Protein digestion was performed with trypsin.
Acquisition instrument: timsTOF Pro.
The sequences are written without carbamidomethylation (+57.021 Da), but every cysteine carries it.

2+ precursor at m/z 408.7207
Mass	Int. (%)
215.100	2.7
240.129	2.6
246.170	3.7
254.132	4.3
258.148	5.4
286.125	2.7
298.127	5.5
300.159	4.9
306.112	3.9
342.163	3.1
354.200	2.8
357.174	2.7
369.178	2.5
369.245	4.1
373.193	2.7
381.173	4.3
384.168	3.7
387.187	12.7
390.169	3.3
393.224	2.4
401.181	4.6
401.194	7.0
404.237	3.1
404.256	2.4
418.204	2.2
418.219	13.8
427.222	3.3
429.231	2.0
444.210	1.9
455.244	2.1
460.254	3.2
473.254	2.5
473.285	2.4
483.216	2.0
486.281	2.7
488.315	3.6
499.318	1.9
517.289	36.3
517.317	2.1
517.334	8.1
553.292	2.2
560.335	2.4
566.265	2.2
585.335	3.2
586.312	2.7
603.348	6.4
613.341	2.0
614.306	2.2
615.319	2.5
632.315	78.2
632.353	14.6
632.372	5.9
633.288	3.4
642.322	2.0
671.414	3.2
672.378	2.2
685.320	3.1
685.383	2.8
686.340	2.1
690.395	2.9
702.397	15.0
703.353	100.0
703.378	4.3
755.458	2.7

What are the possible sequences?
1) LADVWGR (confident)

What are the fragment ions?
418.219: y(3)
517.289: y(4)
632.315: y(5)
703.353: y(6)
300.159: b(3)
642.322: b(6)
401.194: y(3)-NH3
614.306: y(5)-H2O
401.181: int(DVW)